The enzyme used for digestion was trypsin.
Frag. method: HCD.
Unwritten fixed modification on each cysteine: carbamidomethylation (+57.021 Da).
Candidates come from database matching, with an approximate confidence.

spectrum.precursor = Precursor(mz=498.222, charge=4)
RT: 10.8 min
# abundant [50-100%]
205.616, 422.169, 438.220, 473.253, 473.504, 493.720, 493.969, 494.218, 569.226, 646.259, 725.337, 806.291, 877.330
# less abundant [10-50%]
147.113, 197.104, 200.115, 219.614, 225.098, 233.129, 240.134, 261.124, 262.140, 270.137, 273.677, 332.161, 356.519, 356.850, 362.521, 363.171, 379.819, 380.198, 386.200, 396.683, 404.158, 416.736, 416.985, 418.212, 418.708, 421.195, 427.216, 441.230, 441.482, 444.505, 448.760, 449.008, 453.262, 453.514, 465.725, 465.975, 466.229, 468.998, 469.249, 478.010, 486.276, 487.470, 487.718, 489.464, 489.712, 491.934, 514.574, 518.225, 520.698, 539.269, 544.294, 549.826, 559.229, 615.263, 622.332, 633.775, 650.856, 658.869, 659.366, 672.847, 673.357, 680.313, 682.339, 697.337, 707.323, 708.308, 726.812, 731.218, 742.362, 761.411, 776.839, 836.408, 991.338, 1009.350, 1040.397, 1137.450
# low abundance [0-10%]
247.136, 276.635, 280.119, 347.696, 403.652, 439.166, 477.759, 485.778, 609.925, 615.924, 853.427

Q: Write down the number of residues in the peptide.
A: It has 16 residues.

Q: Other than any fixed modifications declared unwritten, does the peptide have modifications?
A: Yes, report carbamylation on the N-terminus.

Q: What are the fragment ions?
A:
147.113  y1 +K
262.140  y2 +D
422.169  y3 +C
559.229  y4 +H
280.119  y4^2
646.259  y5 +S
806.291  y6 +C
403.652  y6^2
877.330  y7 +A
439.166  y7^2
1040.397  y8 +Y
520.698  y8^2
1137.450  y9 +P
569.226  y9^2
379.819  y9^3
776.839  y13^2
518.225  y13^3
200.115  b1 +[+43.0058]-R
438.220  b3 +TH
219.614  b3^2
539.269  b4 +T
270.137  b4^2
725.337  b6 +GE
363.171  b6^2
853.427  b7 +K
427.216  b7^2
615.263  b15^3
404.158  y3-H2O
421.195  b3-NH3
707.323  b6-H2O
708.308  b6-NH3
836.408  b7-NH3
418.212  b7-H2O^2
418.708  b7-NH3^2
697.337  a6
493.720  p-H2O^4
493.969  p-NH3^4
197.104  SH-CO internal
225.098  SH internal
233.129  PY-CO internal
261.124  PY internal
332.161  PYA internal
494.218  p-NH3^4+i

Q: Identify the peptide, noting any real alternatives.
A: [+43.0058]-RTHTGEKPYACSHCDK
Match confidence: 0.99

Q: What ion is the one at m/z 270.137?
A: m/z 270.137 = b4^2; the first 4 residues (RTHT), charge 2+.

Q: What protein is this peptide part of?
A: Transcriptional repressor CTCF (CTCF, P49711), residues 515 to 530.